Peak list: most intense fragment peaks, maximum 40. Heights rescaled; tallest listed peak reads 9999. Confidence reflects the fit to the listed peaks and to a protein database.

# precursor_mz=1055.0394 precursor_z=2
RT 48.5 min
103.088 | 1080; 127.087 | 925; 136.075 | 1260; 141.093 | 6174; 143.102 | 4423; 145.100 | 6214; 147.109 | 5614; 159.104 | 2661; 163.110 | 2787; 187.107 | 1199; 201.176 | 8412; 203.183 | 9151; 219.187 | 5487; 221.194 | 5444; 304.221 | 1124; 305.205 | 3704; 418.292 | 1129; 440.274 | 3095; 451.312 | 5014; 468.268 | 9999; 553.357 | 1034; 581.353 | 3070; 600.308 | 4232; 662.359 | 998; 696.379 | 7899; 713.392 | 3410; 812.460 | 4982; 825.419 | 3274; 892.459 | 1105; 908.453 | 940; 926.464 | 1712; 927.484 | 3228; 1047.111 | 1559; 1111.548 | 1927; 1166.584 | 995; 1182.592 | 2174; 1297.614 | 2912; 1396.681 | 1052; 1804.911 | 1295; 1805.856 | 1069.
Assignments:
- 451.312: y1
- 600.308: y2
- 713.392: y3
- 812.460: y4
- 927.484: y5
- 468.268: b1
- 581.353: b2
- 696.379: b3
- 825.419: b4
- 926.464: b5
- 1111.548: b7
- 1182.592: b8
- 1297.614: b9
- 1396.681: b10
- 1166.584: y8-NH3
- 908.453: b5-H2O
- 440.274: a1
- 553.357: a2
- 136.075: immonium Y
Top candidate: (itraq8)-YLDETQGAN(deam)VIC(mmts)K(itraq8)
Certainty: 99%
Chemical formula: C77[13C]14H149N21[15N]2O29S2 | Theoretical neutral mass: 2108.0743 Da | Intensity explained: 47% | Bonds covered: 11 of 12 | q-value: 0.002 | Measured neutral mass: 2108.064 Da

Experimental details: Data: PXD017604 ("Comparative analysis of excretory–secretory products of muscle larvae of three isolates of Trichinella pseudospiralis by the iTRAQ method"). Sample: Trichinella pseudospiralis. Excretory-secretory products of muscle larvae from three geographic isolates of Trichinella pseudospiralis (Russia, USA, Australia) were compared by iTRAQ-based quantitative proteomics. Each isolate was labelled with two iTRAQ channels, and all six were pooled, so every run holds all isolates. Conditions of this sample: material: excretory-secretory products of muscle larvae; time: muscle larva stage; isolates mixed: USA, Australia, Russia (2 channels each). The digestion used trypsin. The mass spectrometer was Q Exactive.